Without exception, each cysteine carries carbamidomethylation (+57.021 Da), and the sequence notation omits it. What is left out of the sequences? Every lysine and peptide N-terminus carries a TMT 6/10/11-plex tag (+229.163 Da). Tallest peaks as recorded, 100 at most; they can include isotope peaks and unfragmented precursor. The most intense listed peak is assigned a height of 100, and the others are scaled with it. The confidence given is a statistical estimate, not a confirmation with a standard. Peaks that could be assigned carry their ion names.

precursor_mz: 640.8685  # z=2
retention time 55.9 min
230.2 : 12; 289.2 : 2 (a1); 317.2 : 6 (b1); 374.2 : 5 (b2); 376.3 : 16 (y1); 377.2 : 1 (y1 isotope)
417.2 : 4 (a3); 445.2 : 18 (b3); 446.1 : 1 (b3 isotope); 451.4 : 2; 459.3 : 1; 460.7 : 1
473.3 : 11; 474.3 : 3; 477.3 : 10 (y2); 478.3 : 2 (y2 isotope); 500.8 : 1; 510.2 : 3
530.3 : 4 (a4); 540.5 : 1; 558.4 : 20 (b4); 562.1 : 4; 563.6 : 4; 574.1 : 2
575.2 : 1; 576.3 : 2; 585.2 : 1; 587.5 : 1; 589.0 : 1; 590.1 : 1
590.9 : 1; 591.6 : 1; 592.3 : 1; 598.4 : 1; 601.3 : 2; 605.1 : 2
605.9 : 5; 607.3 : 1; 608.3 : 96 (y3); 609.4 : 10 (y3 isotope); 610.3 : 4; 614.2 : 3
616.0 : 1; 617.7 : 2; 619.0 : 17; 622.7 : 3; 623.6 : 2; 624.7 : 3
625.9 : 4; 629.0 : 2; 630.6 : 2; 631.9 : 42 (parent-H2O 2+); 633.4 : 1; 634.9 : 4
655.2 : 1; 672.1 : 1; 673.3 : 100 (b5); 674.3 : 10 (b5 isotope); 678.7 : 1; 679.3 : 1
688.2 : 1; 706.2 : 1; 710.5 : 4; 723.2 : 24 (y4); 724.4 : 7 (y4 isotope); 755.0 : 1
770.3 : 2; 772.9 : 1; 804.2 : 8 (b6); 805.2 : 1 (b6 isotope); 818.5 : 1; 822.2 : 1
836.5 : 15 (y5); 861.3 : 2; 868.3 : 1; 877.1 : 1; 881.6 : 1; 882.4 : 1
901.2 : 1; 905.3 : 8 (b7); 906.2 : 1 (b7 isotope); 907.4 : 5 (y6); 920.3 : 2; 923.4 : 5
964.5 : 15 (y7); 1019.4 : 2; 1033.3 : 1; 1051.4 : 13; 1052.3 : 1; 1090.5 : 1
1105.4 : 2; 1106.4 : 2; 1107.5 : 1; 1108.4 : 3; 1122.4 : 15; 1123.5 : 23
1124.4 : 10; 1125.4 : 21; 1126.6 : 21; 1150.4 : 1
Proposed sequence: SGAIDMTK
Conf.: almost certain
Other contenders: none found
Formula: C49[13C]8H99N11[15N]2O17S
Theoretical neutral mass: 1279.7212 Da
Mass error: +1.0 ppm
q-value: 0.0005
From protein: Ankyrin-2 (Ank2, Q8C8R3)
Location: 3071-3078
Taxon: Mus musculus
Residues whose order the peaks leave open: none

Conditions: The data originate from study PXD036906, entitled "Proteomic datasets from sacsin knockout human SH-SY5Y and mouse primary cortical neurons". Sample origin: Mus musculus. Protease used: trypsin. The method of fragmentation was CID. The fragment scans are low resolution (about ±0.5 m/z).